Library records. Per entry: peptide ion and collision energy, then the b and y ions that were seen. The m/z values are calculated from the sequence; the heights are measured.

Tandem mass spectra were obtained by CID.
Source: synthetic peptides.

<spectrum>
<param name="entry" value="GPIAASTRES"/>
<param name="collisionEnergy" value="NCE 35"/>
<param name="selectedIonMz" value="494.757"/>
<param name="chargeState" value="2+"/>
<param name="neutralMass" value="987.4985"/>
<ions>
  <peak mz="155.081" intensity="9" assignment="b2"/>
  <peak mz="235.092" intensity="5" assignment="y2"/>
  <peak mz="268.166" intensity="22" assignment="b3"/>
  <peak mz="339.203" intensity="32" assignment="b4"/>
  <peak mz="377.714" intensity="9" assignment="b8^2"/>
  <peak mz="391.194" intensity="13" assignment="y3"/>
  <peak mz="410.240" intensity="55" assignment="b5"/>
  <peak mz="417.719" intensity="6" assignment="y8^2"/>
  <peak mz="442.235" intensity="78" assignment="b9^2"/>
  <peak mz="466.246" intensity="3" assignment="y9^2"/>
  <peak mz="579.273" intensity="97" assignment="y5"/>
  <peak mz="598.320" intensity="4" assignment="b7"/>
  <peak mz="650.310" intensity="100" assignment="y6"/>
  <peak mz="721.348" intensity="93" assignment="y7"/>
  <peak mz="754.421" intensity="32" assignment="b8"/>
  <peak mz="834.432" intensity="12" assignment="y8"/>
  <peak mz="883.463" intensity="7" assignment="b9"/>
</ions>
</spectrum>

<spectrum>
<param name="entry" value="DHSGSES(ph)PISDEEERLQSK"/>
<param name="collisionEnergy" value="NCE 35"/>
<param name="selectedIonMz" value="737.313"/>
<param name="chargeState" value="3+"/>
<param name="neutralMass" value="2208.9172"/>
<ions>
  <peak mz="234.145" intensity="5" assignment="y2"/>
  <peak mz="253.093" intensity="39" assignment="b2"/>
  <peak mz="316.198" intensity="5" assignment="y5^2"/>
  <peak mz="340.125" intensity="8" assignment="b3"/>
  <peak mz="362.203" intensity="3" assignment="y3"/>
  <peak mz="380.719" intensity="8" assignment="y6^2"/>
  <peak mz="445.241" intensity="5" assignment="y7^2"/>
  <peak mz="475.287" intensity="5" assignment="y4"/>
  <peak mz="484.179" intensity="3" assignment="b5"/>
  <peak mz="509.762" intensity="26" assignment="y8^2"/>
  <peak mz="567.275" intensity="5" assignment="y9^2"/>
  <peak mz="610.791" intensity="24" assignment="y10^2"/>
  <peak mz="613.221" intensity="8" assignment="b6"/>
  <peak mz="631.389" intensity="5" assignment="y5"/>
  <peak mz="667.333" intensity="8" assignment="y11^2"/>
  <peak mz="715.860" intensity="71" assignment="y12^2"/>
  <peak mz="725.754" intensity="84" assignment="b13^2"/>
  <peak mz="760.431" intensity="3" assignment="y6"/>
  <peak mz="780.220" intensity="3" assignment="b7"/>
  <peak mz="790.275" intensity="8" assignment="b14^2"/>
  <peak mz="799.359" intensity="11" assignment="y13^2"/>
  <peak mz="863.880" intensity="5" assignment="y14^2"/>
  <peak mz="868.326" intensity="3" assignment="b15^2"/>
  <peak mz="889.474" intensity="5" assignment="y7"/>
  <peak mz="907.396" intensity="8" assignment="y15^2"/>
  <peak mz="924.868" intensity="3" assignment="b16^2"/>
  <peak mz="935.907" intensity="61" assignment="y16^2"/>
  <peak mz="979.423" intensity="100" assignment="y17^2"/>
  <peak mz="988.897" intensity="5" assignment="b17^2"/>
  <peak mz="990.356" intensity="8" assignment="b9"/>
  <peak mz="1018.516" intensity="5" assignment="y8"/>
  <peak mz="1032.413" intensity="5" assignment="b18^2"/>
  <peak mz="1192.415" intensity="3" assignment="b11"/>
  <peak mz="1220.575" intensity="3" assignment="y10"/>
</ions>
</spectrum>

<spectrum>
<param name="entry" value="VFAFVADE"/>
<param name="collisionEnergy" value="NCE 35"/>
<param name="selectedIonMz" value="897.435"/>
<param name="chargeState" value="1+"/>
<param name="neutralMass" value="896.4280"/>
<ions>
  <peak mz="318.181" intensity="14" assignment="b3"/>
  <peak mz="334.124" intensity="3" assignment="y3"/>
  <peak mz="433.193" intensity="15" assignment="y4"/>
  <peak mz="465.250" intensity="29" assignment="b4"/>
  <peak mz="564.318" intensity="51" assignment="b5"/>
  <peak mz="580.261" intensity="16" assignment="y5"/>
  <peak mz="635.355" intensity="66" assignment="b6"/>
  <peak mz="651.298" intensity="29" assignment="y6"/>
  <peak mz="750.382" intensity="100" assignment="b7"/>
  <peak mz="798.367" intensity="2" assignment="y7"/>
</ions>
</spectrum>

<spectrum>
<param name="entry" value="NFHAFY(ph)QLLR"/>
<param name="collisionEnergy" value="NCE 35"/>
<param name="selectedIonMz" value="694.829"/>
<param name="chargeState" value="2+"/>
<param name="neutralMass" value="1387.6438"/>
<ions>
  <peak mz="262.119" intensity="2" assignment="b2"/>
  <peak mz="288.203" intensity="3" assignment="y2"/>
  <peak mz="386.691" intensity="2" assignment="y5^2"/>
  <peak mz="399.178" intensity="7" assignment="b3"/>
  <peak mz="401.287" intensity="3" assignment="y3"/>
  <peak mz="430.660" intensity="1" assignment="b6^2"/>
  <peak mz="460.225" intensity="2" assignment="y6^2"/>
  <peak mz="470.215" intensity="7" assignment="b4"/>
  <peak mz="494.689" intensity="2" assignment="b7^2"/>
  <peak mz="495.744" intensity="3" assignment="y7^2"/>
  <peak mz="529.346" intensity="10" assignment="y4"/>
  <peak mz="551.231" intensity="3" assignment="b8^2"/>
  <peak mz="564.273" intensity="100" assignment="y8^2"/>
  <peak mz="607.773" intensity="7" assignment="b9^2"/>
  <peak mz="617.283" intensity="15" assignment="b5"/>
  <peak mz="637.808" intensity="17" assignment="y9^2"/>
  <peak mz="772.375" intensity="10" assignment="y5"/>
  <peak mz="860.313" intensity="2" assignment="b6"/>
  <peak mz="919.444" intensity="26" assignment="y6"/>
  <peak mz="988.371" intensity="1" assignment="b7"/>
  <peak mz="990.481" intensity="35" assignment="y7"/>
  <peak mz="1101.455" intensity="3" assignment="b8"/>
  <peak mz="1127.540" intensity="8" assignment="y8"/>
  <peak mz="1214.539" intensity="6" assignment="b9"/>
</ions>
</spectrum>

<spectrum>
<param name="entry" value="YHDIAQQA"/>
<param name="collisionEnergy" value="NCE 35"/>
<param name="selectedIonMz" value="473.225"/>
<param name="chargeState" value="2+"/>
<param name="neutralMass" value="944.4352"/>
<ions>
  <peak mz="218.114" intensity="15" assignment="y2"/>
  <peak mz="301.130" intensity="2" assignment="b2"/>
  <peak mz="346.172" intensity="5" assignment="y3"/>
  <peak mz="364.672" intensity="12" assignment="b6^2"/>
  <peak mz="416.156" intensity="2" assignment="b3"/>
  <peak mz="417.209" intensity="6" assignment="y4"/>
  <peak mz="428.701" intensity="100" assignment="b7^2"/>
  <peak mz="529.241" intensity="10" assignment="b4"/>
  <peak mz="530.293" intensity="3" assignment="y5"/>
  <peak mz="600.278" intensity="15" assignment="b5"/>
  <peak mz="728.336" intensity="37" assignment="b6"/>
  <peak mz="856.395" intensity="2" assignment="b7"/>
</ions>
</spectrum>

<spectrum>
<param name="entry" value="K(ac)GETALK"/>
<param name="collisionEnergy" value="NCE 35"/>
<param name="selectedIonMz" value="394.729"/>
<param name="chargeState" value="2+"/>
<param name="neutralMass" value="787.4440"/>
<ions>
  <peak mz="147.113" intensity="53" assignment="y1"/>
  <peak mz="228.134" intensity="41" assignment="b2"/>
  <peak mz="260.197" intensity="41" assignment="y2"/>
  <peak mz="281.166" intensity="2" assignment="y5^2"/>
  <peak mz="309.676" intensity="2" assignment="y6^2"/>
  <peak mz="331.234" intensity="24" assignment="y3"/>
  <peak mz="357.177" intensity="44" assignment="b3"/>
  <peak mz="432.282" intensity="49" assignment="y4"/>
  <peak mz="458.225" intensity="9" assignment="b4"/>
  <peak mz="529.262" intensity="25" assignment="b5"/>
  <peak mz="561.324" intensity="60" assignment="y5"/>
  <peak mz="618.346" intensity="100" assignment="y6"/>
  <peak mz="642.346" intensity="40" assignment="b6"/>
</ions>
</spectrum>

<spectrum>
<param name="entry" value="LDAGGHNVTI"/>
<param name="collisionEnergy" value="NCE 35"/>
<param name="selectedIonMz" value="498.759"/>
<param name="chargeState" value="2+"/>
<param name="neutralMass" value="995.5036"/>
<ions>
  <peak mz="229.118" intensity="21" assignment="b2"/>
  <peak mz="233.150" intensity="36" assignment="y2"/>
  <peak mz="300.155" intensity="6" assignment="b3"/>
  <peak mz="357.177" intensity="2" assignment="b4"/>
  <peak mz="382.688" intensity="6" assignment="b8^2"/>
  <peak mz="384.704" intensity="13" assignment="y8^2"/>
  <peak mz="433.212" intensity="100" assignment="b9^2"/>
  <peak mz="442.217" intensity="7" assignment="y9^2"/>
  <peak mz="446.261" intensity="2" assignment="y4"/>
  <peak mz="551.257" intensity="3" assignment="b6"/>
  <peak mz="583.320" intensity="1" assignment="y5"/>
  <peak mz="640.341" intensity="4" assignment="y6"/>
  <peak mz="665.300" intensity="4" assignment="b7"/>
  <peak mz="697.363" intensity="14" assignment="y7"/>
  <peak mz="764.369" intensity="62" assignment="b8"/>
  <peak mz="768.400" intensity="33" assignment="y8"/>
  <peak mz="865.416" intensity="47" assignment="b9"/>
  <peak mz="883.427" intensity="7" assignment="y9"/>
</ions>
</spectrum>